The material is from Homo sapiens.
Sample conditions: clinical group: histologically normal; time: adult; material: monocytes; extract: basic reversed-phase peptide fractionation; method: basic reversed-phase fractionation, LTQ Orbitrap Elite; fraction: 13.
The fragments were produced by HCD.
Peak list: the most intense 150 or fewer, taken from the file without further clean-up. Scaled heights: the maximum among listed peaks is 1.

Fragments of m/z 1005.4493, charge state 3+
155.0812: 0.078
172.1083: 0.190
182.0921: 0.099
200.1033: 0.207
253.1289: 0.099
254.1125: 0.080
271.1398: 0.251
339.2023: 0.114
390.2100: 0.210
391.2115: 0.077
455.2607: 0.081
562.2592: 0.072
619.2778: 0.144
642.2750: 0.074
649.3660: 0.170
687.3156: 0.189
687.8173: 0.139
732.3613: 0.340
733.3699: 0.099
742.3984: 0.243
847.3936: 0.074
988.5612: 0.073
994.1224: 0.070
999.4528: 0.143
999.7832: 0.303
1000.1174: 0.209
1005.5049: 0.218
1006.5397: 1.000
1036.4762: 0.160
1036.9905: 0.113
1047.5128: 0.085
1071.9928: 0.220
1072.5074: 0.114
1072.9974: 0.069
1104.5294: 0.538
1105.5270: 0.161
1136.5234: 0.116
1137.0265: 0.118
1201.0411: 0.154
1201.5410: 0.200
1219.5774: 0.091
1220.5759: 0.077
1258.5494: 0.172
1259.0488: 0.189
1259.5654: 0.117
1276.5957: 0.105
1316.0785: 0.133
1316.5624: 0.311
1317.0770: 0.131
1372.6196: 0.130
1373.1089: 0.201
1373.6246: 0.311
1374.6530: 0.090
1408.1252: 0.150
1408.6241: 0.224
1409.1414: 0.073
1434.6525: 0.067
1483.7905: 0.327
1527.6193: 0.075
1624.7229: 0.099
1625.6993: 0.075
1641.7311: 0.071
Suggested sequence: QAALDDEEAGGRPAMEPGN[Deamidated]GSLDLGGDSAGR [0.99]
PTMs: deamidation on N19; Molecular formula: C120H192N38O51S; Monoisotopic mass: 3013.3319 Da; Error: -1.9 ppm; Matched intensity: 61%; Protein match: Heterogeneous nuclear ribonucleoprotein U (HNRNPU, Q00839); Taxon: Homo sapiens; Order not fixed by the main ion series: Q1-A2, G10-E16, S21-L22, G26-D27, S28-R31
Identified fragments:
155.0812 internal PG
172.1083 a2
182.0921 b2-H2O
200.1033 b2
253.1289 b3-H2O
254.1125 b3-NH3
271.1398 b3
390.2100 y4
391.2115 y4 iso1
562.2592 y6
619.2778 y7
687.3156 y15++
687.8173 y15++ iso1
732.3613 y8
733.3699 y8 iso1
847.3936 y9
999.4528 p-H2O+++
999.7832 p-NH3+++
1000.1174 p-NH3+++ iso1
1036.4762 y22++
1047.5128 y11
1071.9928 y23++
1104.5294 y12
1105.5270 y12 iso1
1136.5234 y24++
1137.0265 y24++ iso1
1201.0411 y25++
1201.5410 y25++ iso1
1219.5774 y13
1220.5759 y13 iso1
1258.5494 y26++
1259.0488 y26++ iso1
1276.5957 y14
1316.0785 y27++
1372.6196 y28++
1408.1252 y29++
1408.6241 y29++ iso1
1434.6525 y30-H2O++
1624.7229 b16-NH3
1641.7311 b16